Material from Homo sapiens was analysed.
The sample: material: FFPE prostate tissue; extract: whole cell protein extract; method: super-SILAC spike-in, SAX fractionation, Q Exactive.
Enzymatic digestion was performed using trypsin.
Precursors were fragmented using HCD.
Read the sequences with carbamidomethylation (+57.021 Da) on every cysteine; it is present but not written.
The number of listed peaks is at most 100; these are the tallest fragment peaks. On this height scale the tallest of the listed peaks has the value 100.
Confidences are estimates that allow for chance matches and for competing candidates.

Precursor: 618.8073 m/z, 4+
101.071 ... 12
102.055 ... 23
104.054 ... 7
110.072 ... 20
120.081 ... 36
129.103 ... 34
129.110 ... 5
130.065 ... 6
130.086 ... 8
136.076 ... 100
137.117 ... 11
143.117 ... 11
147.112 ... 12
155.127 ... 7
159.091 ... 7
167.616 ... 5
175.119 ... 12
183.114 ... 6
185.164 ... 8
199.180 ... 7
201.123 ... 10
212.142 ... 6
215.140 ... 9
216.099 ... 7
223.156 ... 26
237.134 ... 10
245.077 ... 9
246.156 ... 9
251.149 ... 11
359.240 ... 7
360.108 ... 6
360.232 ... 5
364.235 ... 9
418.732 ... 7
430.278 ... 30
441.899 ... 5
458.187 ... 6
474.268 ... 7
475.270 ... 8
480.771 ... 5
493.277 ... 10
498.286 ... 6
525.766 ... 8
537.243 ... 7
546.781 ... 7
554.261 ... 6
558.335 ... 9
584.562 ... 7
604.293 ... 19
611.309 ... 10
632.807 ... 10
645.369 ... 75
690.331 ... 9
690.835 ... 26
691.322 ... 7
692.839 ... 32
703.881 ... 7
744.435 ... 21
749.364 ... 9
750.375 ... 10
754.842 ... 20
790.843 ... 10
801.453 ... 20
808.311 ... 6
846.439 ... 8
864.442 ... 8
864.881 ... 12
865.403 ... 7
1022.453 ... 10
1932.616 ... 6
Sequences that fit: {"HIIEN[+0.9840]AKQDVDDEYGVSQALAR": "tentative", "HIIENAKQ[+0.9840]DVDDEYGVSQALAR": "tentative"}
Positional isomers that this scan does not fully resolve.
From protein: SWI/SNF-related matrix-associated actin-dependent regulator of chromatin subfamily A member 4 (SMARCA4, P51532)
Residues: 705-726
Neutral mass: 2471.200 Da
Fragment annotation for the leading candidate:
* 136.076 = Y immonium
* 645.369 = y6
* 430.278 = y4
* 223.156 = a2
* 102.055 = E immonium
* 744.435 = y7
* 801.453 = y8
* 110.072 = H immonium
* 754.842 = b13²⁺
* 101.071 = Q immonium
* 864.881 = b15²⁺
* 175.119 = y1
* 251.149 = b2
* 632.807 = b11²⁺
* 493.277 = b4
* 558.335 = y5
* 690.331 = b12²⁺
* 364.235 = b3
* 246.156 = y2
* 245.077 = internal EN[+0.9840]
* 525.766 = b9²⁺
* 475.270 = b4-H2O
* 216.099 = internal SQ
* 359.240 = y3
* 458.187 = internal QDVD